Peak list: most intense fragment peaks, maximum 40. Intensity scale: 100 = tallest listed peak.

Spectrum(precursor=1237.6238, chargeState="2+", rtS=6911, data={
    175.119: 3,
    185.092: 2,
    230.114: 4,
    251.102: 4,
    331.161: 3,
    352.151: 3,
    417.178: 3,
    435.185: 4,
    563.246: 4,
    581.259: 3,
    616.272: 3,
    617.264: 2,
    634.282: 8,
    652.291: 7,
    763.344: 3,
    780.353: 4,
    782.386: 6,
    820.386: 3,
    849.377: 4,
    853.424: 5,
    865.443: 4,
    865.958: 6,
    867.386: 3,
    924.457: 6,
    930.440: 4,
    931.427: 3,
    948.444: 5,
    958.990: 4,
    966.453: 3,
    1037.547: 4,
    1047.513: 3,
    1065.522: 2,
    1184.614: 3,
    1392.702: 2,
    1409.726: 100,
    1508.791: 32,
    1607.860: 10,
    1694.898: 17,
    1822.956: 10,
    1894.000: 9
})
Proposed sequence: SYTTQAQSVVPQFLAASFEMLR
How sure: 99%
Modified residues: none
Elemental formula: C111H172N28O34S
Calculated monoisotopic mass: 2473.2311 Da
Mass error: +0.8 ppm
Backbone bonds with an ion: 14 of 21
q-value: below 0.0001
Taxon: Paracoccus denitrificans
Order not shown by the fragments: S1-Y2, T4-Q5, P11-Q12, S17-L21
Interpreted peaks:
y12 1409.726
y13 1508.791
y15 1694.898
y16 1822.956
y14 1607.860
y17 1894.000
b6-H2O 634.282
b6 652.291
y6 782.386
y8 924.457
y7 853.424
b9-H2O 948.444
y9 1037.547
b8-H2O 849.377
b7 780.353
b2 251.102
internal-TQ 230.114
b5-H2O 563.246
b4-H2O 435.185
b3 352.151
b10-H2O 1047.513
y1 175.119
b5 581.259
y10 1184.614
b8 867.386
internal-TTQ 331.161
b9 966.453
y12-NH3 1392.702
b10 1065.522

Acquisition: Sampled organism(s): Paracoccus denitrificans SD1. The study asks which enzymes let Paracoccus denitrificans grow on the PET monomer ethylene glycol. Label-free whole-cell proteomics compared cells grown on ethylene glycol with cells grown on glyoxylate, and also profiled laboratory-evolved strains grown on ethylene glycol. Conditions of this sample: material: cells. Cleaved with trypsin. Setup: Orbitrap Exploris 480, HCD.